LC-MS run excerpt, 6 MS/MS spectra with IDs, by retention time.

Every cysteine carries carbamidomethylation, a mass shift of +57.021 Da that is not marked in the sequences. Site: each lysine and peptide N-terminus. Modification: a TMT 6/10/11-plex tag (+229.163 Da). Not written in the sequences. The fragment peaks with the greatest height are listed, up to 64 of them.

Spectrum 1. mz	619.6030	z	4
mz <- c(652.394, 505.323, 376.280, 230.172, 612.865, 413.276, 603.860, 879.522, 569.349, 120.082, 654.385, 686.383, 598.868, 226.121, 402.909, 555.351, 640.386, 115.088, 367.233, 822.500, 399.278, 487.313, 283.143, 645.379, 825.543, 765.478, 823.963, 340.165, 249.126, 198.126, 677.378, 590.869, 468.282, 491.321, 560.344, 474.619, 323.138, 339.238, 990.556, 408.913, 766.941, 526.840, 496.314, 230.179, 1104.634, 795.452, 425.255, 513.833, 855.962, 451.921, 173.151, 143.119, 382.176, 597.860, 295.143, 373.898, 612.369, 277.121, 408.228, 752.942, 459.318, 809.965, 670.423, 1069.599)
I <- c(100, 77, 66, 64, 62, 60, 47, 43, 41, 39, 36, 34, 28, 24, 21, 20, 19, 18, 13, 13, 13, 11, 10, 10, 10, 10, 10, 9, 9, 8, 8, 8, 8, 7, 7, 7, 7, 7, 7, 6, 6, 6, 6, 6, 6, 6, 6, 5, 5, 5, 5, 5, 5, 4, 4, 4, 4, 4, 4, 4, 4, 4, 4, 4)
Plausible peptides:
* HTKPSQSM(ox)PQGGIFEK: firm, 99%
PTMs: oxidation on M8 | Formula: C101[13C]12H182N25[15N]3O31S | Bonds covered: 12 of 15 | Observed mass: 2474.383 Da
Ions assigned: 376.280: y1; 505.323: y2; 652.394: y3; 765.478: y4; 822.500: y5; 879.522: y6; 1104.634: y8; 367.233: b1; 468.282: b2; 825.543: b3; 413.276: b3++; 569.349: b6++; 612.865: b7++; 408.913: b7+++; 686.383: b8++; 855.962: b12++; 487.313: y2-H2O; 990.556: y7-NH3; 496.314: b5-H2O++; 560.344: b6-H2O++; 603.860: b7-H2O++; 677.378: b8-H2O++; 339.238: a1; 198.126: int PQ-CO; 226.121: int PQ; 249.126: int FE-CO; 277.121: int FE; 283.143: int PQG; 340.165: int PQGG; 459.318: int TK; 120.082: F immonium; 230.172: cleaved tag

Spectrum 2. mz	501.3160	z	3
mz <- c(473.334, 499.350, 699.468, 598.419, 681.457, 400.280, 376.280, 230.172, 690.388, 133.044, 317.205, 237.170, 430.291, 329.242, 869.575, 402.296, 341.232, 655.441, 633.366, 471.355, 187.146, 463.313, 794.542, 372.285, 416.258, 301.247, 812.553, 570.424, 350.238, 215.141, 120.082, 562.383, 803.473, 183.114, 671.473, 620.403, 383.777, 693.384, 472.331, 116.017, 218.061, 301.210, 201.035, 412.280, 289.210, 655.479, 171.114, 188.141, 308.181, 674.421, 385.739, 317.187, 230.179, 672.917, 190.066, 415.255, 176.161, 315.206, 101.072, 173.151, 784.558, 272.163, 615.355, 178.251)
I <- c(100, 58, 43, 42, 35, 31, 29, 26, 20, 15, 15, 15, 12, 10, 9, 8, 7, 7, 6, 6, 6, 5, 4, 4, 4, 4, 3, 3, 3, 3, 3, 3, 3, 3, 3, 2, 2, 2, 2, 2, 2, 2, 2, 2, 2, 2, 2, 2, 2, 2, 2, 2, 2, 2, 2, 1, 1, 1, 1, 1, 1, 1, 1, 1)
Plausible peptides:
* VAVVTLGCPK: firm, 99%
PTMs: only the fixed ones | Formula: C62[13C]8H122N14[15N]2O17S | Bonds covered: 9 of 9 | Observed mass: 1500.926 Da
Ions assigned: 376.280: y1; 473.334: y2; 237.170: y2++; 633.366: y3; 317.187: y3++; 690.388: y4; 803.473: y5; 329.242: b1; 400.280: b2; 499.350: b3; 598.419: b4; 699.468: b5; 812.553: b6; 869.575: b7; 615.355: y3-H2O; 681.457: b5-H2O; 794.542: b6-H2O; 301.247: a1; 372.285: a2; 471.355: a3; 570.424: a4; 671.473: a5; 784.558: a6; 171.114: int AV; 187.146: int TL-CO; 190.066: int GC-CO; 215.141: int TL; 218.061: int GC; 272.163: int TLG; 133.044: C(cam) immonium; 230.172: cleaved tag

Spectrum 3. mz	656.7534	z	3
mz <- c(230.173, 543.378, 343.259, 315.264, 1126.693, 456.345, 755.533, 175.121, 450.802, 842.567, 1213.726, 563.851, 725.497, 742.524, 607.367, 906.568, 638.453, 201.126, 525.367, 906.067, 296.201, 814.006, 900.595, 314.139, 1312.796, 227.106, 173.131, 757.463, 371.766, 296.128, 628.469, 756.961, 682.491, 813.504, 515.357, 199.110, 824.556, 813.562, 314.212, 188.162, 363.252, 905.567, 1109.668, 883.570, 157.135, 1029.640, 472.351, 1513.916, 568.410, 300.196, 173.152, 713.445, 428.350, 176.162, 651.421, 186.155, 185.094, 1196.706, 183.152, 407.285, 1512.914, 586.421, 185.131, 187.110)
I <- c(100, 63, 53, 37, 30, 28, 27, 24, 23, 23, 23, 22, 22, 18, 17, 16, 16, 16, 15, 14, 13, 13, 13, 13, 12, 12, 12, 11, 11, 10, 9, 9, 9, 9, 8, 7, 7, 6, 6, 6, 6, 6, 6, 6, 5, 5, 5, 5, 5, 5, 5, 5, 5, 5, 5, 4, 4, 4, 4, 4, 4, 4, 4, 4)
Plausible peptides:
* IISIVSPESAPIKR: firm, 99%
PTMs: only the fixed ones | Formula: C84[13C]8H160N20[15N]2O24 | Bonds covered: 11 of 13 | Observed mass: 1967.238 Da
Ions assigned: 175.121: y1; 742.524: y4; 371.766: y4++; 813.562: y5; 407.285: y5++; 900.595: y6; 450.802: y6++; 1029.640: y7; 1126.693: y8; 563.851: y8++; 1213.726: y9; 607.367: y9++; 1312.796: y10; 713.445: y11++; 1512.914: y12; 756.961: y12++; 813.504: y13++; 343.259: b1; 456.345: b2; 543.378: b3; 755.533: b5; 842.567: b6; 515.357: y2-NH3; 725.497: y4-NH3; 363.252: y4-NH3++; 883.570: y6-NH3; 1109.668: y8-NH3; 1196.706: y9-NH3; 525.367: b3-H2O; 638.453: b4-H2O; 824.556: b6-H2O; 315.264: a1; 428.350: a2; 173.131: int IS-CO; 185.094: int SP; 187.110: int VS; 199.110: int PE-CO; 201.126: int IS; 227.106: int PE; 296.128: int SPE-H2O; 296.201: int ISI-H2O; 300.196: int SIV; 314.139: int SPE; 314.212: int ISI; 568.410: int PIK; 230.173: cleaved tag; 757.463: y12++ iso1; 814.006: y13++ iso1; 1513.916: y12 iso1

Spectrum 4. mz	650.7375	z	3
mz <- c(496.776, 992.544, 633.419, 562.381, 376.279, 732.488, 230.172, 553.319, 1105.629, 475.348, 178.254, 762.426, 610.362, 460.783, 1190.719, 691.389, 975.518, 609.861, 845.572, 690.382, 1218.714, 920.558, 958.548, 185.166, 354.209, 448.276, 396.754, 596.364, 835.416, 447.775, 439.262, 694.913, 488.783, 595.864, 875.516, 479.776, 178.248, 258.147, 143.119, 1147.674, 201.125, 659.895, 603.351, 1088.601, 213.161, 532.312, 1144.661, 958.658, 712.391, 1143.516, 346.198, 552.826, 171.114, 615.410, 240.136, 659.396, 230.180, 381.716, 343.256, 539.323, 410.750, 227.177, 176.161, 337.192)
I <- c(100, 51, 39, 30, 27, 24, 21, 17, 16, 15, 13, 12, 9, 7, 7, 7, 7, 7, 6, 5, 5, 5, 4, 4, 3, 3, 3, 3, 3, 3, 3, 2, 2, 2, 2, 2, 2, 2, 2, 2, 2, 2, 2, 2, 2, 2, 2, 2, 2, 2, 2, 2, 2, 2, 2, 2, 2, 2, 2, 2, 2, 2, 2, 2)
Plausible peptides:
* RYASIGDIIVASVK: firm, 99%
PTMs: only the fixed ones | Formula: C83[13C]8H154N20[15N]2O24 | Bonds covered: 10 of 13 | Observed mass: 1949.191 Da
Ions assigned: 376.279: y1; 475.348: y2; 562.381: y3; 633.419: y4; 732.488: y5; 845.572: y6; 958.658: y7; 354.209: b4++; 410.750: b5++; 439.262: b6++; 992.544: b7; 496.776: b7++; 1105.629: b8; 553.319: b8++; 1218.714: b9; 609.861: b9++; 659.396: b10++; 694.913: b11++; 615.410: y4-H2O; 532.312: b2-NH3; 603.351: b3-NH3; 690.382: b4-NH3; 975.518: b7-NH3; 1088.601: b8-NH3; 1190.719: a9; 143.119: int IG-CO; 171.114: int IG; 185.166: int IV-CO; 201.125: int SI; 213.161: int IV; 227.177: int II; 240.136: int SIG-H2O; 258.147: int SIG; 230.172: cleaved tag; 610.362: b9++ iso1; 659.895: b10++ iso1

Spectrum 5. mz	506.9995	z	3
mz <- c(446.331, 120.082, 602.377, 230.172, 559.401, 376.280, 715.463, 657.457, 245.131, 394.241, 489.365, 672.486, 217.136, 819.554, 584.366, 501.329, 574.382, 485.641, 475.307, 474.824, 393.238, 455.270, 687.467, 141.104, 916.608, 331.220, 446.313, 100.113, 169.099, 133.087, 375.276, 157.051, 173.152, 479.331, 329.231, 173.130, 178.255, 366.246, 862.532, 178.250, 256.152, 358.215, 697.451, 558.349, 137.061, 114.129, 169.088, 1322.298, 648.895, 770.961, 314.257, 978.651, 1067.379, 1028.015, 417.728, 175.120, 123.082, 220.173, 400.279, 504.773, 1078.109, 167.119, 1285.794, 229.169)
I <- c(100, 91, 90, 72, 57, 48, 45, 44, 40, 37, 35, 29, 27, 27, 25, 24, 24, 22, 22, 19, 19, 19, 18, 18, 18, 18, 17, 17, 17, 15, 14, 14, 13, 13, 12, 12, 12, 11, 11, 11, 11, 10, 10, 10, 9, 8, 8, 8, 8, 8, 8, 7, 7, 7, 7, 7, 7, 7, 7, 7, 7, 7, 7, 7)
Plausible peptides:
* TLGTIFPALK: firm, 99%
PTMs: only the fixed ones | Formula: C67[13C]8H125N13[15N]2O17 | Bonds covered: 7 of 9 | Observed mass: 1517.977 Da
Ions assigned: 376.280: y1; 489.365: y2; 657.457: y4; 329.231: y4++; 331.220: b1; 501.329: b3; 602.377: b4; 715.463: b5; 862.532: b6; 584.366: b4-H2O; 697.451: b5-H2O; 574.382: a4; 687.467: a5; 358.215: int IFP; 120.082: F immonium; 230.172: cleaved tag

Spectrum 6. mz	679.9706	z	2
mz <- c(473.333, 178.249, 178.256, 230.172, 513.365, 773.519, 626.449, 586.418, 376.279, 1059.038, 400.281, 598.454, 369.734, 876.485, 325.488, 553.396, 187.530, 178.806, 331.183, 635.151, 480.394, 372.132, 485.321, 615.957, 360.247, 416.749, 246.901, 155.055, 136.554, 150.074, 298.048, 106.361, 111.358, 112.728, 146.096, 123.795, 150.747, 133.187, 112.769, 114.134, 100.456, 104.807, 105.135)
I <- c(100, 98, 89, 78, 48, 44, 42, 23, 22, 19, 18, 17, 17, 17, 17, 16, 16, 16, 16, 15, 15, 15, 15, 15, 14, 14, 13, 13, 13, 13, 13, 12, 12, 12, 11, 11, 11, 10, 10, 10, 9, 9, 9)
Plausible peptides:
* GILIFLPK: firm, 99%
PTMs: only the fixed ones | Formula: C62[13C]8H117N11[15N]2O13 | Bonds covered: 6 of 7 | Observed mass: 1357.927 Da
Ions assigned: 376.279: y1; 473.333: y2; 586.418: y3; 400.281: b2; 513.365: b3; 626.449: b4; 773.519: b5; 598.454: a4; 230.172: cleaved tag

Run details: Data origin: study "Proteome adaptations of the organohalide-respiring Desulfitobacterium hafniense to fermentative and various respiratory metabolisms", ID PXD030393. This sample is of Desulfitobacterium hafniense DCB-2 origin. Cell pellets sonicated, SDS-solubilised, FASP digestion with Lys-C/trypsin, TMT10plex labelling, pooled, OFF-Gel fractionation into 12 fractions; nano RP C18 LC on Orbitrap Fusion Lumos, top-speed DDA with HCD. Sample details: strain: DCB-2; material: cells; extract: OFF-Gel peptide fraction; fraction: 12. enzyme=trypsin. These are HCD spectra acquired on Orbitrap Fusion Lumos.